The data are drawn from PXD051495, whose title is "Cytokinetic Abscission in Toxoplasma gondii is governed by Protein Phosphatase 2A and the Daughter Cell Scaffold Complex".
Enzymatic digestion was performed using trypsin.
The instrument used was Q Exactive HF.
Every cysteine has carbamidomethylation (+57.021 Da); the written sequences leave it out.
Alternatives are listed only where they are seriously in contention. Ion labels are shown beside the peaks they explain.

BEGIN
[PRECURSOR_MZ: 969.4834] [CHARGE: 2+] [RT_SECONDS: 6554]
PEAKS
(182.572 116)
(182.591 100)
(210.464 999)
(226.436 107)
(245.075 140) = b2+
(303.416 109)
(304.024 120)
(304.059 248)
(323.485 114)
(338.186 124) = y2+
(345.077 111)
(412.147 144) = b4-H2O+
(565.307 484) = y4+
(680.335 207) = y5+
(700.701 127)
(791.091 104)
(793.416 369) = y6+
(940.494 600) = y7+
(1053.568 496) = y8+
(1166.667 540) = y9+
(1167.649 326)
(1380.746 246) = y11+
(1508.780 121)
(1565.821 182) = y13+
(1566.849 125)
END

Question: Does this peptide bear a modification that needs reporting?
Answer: No modification to report.

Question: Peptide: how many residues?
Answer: It contains 16 residues.

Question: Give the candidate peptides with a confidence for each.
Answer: DEQGQDVLLFIDNIYR
Reliability: 0.99
Next best: none close